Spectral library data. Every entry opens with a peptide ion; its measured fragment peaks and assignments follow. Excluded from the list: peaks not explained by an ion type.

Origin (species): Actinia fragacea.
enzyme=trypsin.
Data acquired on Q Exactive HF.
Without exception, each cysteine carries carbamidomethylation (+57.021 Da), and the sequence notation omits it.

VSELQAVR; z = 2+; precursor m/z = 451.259
101.071/4 imm Q
102.055/15 imm E
159.112/28 a2
169.096/12 b2-H2O
175.118/24 y1
187.107/17 b2
189.086/6 internal SE-CO
199.071/4 internal SE-H2O
217.081/11 internal SE
242.149/4 internal LQ
274.186/6 y2
298.138/14 b3-H2O
316.148/6 b3
330.164/4 internal SEL
345.223/22 y3
455.270/4 y4-H2O
456.251/5 y4-NH3
473.280/41 y4
586.363/49 y5
697.395/5 y6-H2O
715.405/61 y6
784.428/10 y7-H2O
802.437/100 y7
Posterior probability: 99%

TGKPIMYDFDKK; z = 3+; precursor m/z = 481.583
104.053/32 imm M
120.080/28 imm F
129.102/100 y1-H2O
130.086/18 y1-NH3
136.075/80 imm Y
147.112/36 y1
159.076/9 b2
183.149/20 internal PI-CO
186.123/11 internal GK
211.143/16 internal PI
244.128/9 internal DK
275.206/26 y2
342.182/12 internal PIM
497.305/26 b5
537.302/19 y4
628.342/15 b6
652.324/22 y5
815.388/23 y6
946.428/9 y7
Posterior probability: 99%

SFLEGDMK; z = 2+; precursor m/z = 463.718
104.052/4 imm M
120.080/26 imm F
129.102/15 y1-H2O
130.086/6 y1-NH3
147.112/14 y1
207.112/100 a2
235.106/20 b2
278.152/27 y2
415.180/5 internal LEGD
450.199/16 y4
561.225/5 y5-H2O
579.241/14 y5
692.324/34 y6
Posterior probability: 99%

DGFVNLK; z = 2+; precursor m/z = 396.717
120.080/100 imm F
129.102/15 y1-H2O
130.086/11 y1-NH3
145.060/18 a2
147.112/22 y1
173.055/12 b2
177.101/12 internal GF-CO
200.138/7 internal NL-CO
205.096/4 internal GF
214.118/17 internal VN
219.148/7 internal FV-CO
228.133/3 internal NL
242.185/3 y2-H2O
247.143/4 internal FV
260.196/17 y2
310.691/5 y5^2+
320.122/4 b3
327.202/4 internal VNL
357.212/9 y3-NH3
361.185/10 internal FVN
374.238/32 y3
473.306/67 y4
620.373/13 y5
677.395/7 y6
Posterior probability: 99%

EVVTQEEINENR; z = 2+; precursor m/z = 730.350
175.118/19 y1
201.122/70 a2
229.117/63 b2
411.223/16 b4-H2O
532.244/40 y4
645.326/19 y5
774.366/37 y6
903.411/69 y7
1031.465/65 y8
1132.516/100 y9
1231.577/28 y10
1330.657/17 y11
Posterior probability: 90%